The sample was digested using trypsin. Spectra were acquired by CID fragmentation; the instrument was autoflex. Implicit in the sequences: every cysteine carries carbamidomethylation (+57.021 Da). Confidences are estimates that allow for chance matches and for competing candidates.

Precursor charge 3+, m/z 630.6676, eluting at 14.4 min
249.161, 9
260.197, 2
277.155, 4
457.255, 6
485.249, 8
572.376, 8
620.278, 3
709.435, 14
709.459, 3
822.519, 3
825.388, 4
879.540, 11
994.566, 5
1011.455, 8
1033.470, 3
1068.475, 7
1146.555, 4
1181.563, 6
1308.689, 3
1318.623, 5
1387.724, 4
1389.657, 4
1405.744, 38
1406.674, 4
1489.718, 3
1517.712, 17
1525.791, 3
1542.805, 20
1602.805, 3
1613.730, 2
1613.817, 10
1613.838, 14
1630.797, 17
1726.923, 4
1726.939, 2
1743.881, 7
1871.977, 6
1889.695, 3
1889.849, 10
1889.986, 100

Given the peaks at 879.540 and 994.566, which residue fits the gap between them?
The gap is 115.026, which matches aspartate (D), residue mass 115.027.

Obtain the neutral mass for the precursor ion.
Using (m/z − 1.00728) × 3, the mass is 1888.981 Da.

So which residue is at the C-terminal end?
Lysine (K).

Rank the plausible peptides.
YIAHPNEADGLHAQLLK
Probability correct: 99%

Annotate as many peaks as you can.
- y2, 260.197
- y5, 572.376
- y6, 709.435
- y7, 822.519
- y8, 879.540
- y9, 994.566
- y12, 1308.689
- y13, 1405.744
- y14, 1542.805
- y15, 1613.838
- y16, 1726.923
- b2, 277.155
- b4, 485.249
- b7, 825.388
- b9, 1011.455
- b10, 1068.475
- b11, 1181.563
- b12, 1318.623
- b13, 1389.657
- b14, 1517.712
- b15, 1630.797
- b16, 1743.881
- y13-H2O, 1387.724
- a2, 249.161
- a4, 457.255
- a14, 1489.718
- a15, 1602.805
- precursor, 1889.986

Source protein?
Os01g0178000 protein (P0509B06.2-1, A2ZPW5), residues 244 to 260; the same sequence is also encoded elsewhere (other genes: 1).

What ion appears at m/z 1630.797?
The ion observed at m/z 1630.797 is b15. It represents the first 15 residues (YIAHPNEADGLHAQL), charge 1+.

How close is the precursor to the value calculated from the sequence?
That is an error of +0.8 ppm, since the calculated m/z is 630.6671.

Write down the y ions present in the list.
y2, y5, y6, y7, y8, y9, y12, y13, y14, y15 and y16.